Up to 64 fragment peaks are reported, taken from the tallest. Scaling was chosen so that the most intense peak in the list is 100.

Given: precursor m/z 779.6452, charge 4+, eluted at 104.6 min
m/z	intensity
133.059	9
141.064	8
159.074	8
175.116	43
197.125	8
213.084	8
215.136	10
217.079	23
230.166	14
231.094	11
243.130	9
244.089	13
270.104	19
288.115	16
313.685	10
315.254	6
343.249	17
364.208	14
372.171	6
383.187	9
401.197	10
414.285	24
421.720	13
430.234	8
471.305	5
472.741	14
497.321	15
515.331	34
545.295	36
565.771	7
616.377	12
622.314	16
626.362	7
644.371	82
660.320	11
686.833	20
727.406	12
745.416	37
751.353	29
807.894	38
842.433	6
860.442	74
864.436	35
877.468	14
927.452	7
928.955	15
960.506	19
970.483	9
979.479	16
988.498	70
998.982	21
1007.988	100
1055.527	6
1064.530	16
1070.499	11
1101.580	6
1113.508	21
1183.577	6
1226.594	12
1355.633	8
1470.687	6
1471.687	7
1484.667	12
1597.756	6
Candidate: (tmt)-IATETDQIGTEIIEELGEQRDQLER, probability 0.99
Monoisotopic mass: 3114.5884 Da
Error: -11.8 ppm
Matched intensity: 90%
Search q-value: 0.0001
Peaks accounted for:
133.059	9	none
141.064	8	int. GT-H2O
159.074	8	int. GT
175.116	43	y1
197.125	8	none
213.084	8	int. TE-H2O
215.136	10	int. EI-CO
217.079	23	int. TD
230.166	14	whole tag
231.094	11	int. TE
243.130	9	int. EI
244.089	13	int. DQ
270.104	19	int. GTE-H2O
288.115	16	int. GTE
313.685	10	none
315.254	6	a1
343.249	17	b1
364.208	14	none
372.171	6	int. IEE
383.187	9	none
401.197	10	int. IGTE
414.285	24	b2
421.720	13	none
430.234	8	none
471.305	5	none
472.741	14	y7^2+
497.321	15	b3-H2O
515.331	34	b3
545.295	36	y4
565.771	7	y9^2+
616.377	12	a4
622.314	16	y10^2+
626.362	7	b4-H2O
644.371	82	b4
660.320	11	y5
686.833	20	y11^2+
727.406	12	b5-H2O
745.416	37	b5
751.353	29	y12^2+
807.894	38	y13^2+
842.433	6	b6-H2O
860.442	74	b6
864.436	35	y14^2+
877.468	14	none
927.452	7	y7-NH3
928.955	15	y15^2+
960.506	19	a7
970.483	9	y16-H2O^2+
979.479	16	y16^2+
988.498	70	b7
998.982	21	y17-H2O^2+
1007.988	100	y17^2+
1055.527	6	y18-H2O^2+
1064.530	16	y18^2+
1070.499	11	none
1101.580	6	b8
1113.508	21	y9-NH3
1183.577	6	none
1226.594	12	y10-NH3
1355.633	8	y11-NH3
1470.687	6	none
1471.687	7	none
1484.667	12	y12-NH3
1597.756	6	y13-NH3

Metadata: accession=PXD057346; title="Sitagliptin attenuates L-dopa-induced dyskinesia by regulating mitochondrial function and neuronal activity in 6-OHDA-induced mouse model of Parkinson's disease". The sample was taken from Mus musculus. Conditions of this sample: run type: fraction series; material: striatum; mixed conditions: vehicle + L-dopa and sitagliptin + L-dopa; fraction: fraction 01. Proteolytic enzyme: trypsin. Fragmentation: HCD; instrument: Orbitrap Exploris 240.